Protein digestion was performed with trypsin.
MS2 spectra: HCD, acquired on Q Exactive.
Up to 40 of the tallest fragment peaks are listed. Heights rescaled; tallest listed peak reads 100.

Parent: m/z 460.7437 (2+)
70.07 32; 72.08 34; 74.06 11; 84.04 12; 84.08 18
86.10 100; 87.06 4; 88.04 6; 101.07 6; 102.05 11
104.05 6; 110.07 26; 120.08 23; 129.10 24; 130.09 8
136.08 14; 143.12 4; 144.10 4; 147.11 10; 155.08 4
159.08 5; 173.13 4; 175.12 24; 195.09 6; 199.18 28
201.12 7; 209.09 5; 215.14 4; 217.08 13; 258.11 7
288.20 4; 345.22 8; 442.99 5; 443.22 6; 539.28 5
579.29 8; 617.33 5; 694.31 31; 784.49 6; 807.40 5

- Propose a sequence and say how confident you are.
  LIDQFER
Certainty: firm, 98%
Could also be: none close

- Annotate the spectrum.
  175.12 -> y1 | 579.29 -> y4 | 694.31 -> y5 | 807.40 -> y6 | 617.33 -> b5 | 199.18 -> a2 | 84.04 -> E-H2O immonium | 86.10 -> L/I immonium | 88.04 -> D immonium | 101.07 -> Q immonium | 102.05 -> E immonium | 120.08 -> F immonium

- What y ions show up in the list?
  y1, y4, y5 and y6.

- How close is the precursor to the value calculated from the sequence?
  Computed m/z 460.7454, giving -3.8 ppm error.